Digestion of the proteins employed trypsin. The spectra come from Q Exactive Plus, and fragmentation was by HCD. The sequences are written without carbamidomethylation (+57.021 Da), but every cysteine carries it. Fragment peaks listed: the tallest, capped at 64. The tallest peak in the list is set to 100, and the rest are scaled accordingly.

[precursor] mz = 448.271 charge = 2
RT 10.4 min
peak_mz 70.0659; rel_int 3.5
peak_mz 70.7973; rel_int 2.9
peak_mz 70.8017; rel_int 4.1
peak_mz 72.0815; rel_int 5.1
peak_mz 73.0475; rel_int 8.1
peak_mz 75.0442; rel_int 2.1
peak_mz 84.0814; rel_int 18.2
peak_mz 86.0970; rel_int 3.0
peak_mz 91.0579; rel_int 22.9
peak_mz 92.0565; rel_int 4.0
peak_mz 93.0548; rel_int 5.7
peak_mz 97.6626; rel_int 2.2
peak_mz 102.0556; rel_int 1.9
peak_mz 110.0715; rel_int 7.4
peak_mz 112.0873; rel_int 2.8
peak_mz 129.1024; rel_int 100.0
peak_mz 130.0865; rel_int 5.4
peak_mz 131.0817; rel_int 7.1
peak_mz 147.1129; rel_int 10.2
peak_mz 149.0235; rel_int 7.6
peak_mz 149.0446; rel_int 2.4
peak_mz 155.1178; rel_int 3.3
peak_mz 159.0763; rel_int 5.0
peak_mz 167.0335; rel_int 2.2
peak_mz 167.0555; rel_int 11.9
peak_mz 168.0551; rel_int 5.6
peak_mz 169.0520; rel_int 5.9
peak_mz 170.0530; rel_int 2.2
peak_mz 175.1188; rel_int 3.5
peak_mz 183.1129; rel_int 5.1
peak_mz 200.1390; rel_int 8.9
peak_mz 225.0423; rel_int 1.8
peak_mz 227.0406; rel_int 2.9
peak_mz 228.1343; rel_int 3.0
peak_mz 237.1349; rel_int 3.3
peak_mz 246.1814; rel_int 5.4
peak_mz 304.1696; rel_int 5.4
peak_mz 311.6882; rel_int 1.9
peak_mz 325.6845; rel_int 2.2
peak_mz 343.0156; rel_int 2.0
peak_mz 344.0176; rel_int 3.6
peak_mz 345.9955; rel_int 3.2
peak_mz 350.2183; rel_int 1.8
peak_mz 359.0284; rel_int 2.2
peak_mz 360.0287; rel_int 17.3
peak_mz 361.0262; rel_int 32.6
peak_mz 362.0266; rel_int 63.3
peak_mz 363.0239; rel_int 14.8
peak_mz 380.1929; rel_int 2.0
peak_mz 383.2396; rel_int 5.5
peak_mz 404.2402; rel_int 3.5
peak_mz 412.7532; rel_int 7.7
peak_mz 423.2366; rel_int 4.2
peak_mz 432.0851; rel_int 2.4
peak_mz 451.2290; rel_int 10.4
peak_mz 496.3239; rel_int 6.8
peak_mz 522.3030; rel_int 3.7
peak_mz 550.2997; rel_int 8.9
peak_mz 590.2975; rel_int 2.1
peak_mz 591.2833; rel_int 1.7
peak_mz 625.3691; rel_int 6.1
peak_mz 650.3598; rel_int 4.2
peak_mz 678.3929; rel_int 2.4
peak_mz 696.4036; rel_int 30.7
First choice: AKAELHVK [almost certain]
Modified residues: none
Calculated monoisotopic mass: 894.5287 Da
Matched intensity: 46%
Neutral mass: 894.527 Da
Order not shown by the fragments: none
Annotated peaks:
y(1)-H2O 129.1024
y(6) 696.4036
imm K-NH3 84.0814
int AELH 451.2290
y(1) 147.1129
b(2) 200.1390
y(7)++ 412.7532
imm H 110.0715
y(4) 496.3239
y(5) 625.3691
y(3) 383.2396
y(1)-NH3 130.0865
y(2) 246.1814
b(2)-NH3 183.1129
imm V 72.0815
b(6) 650.3598
y(7)-NH3++ 404.2402
imm L/I 86.0970
y(6)-H2O 678.3929
b(6)++ 325.6845
int ELH 380.1929
imm E 102.0556
int LHV 350.2183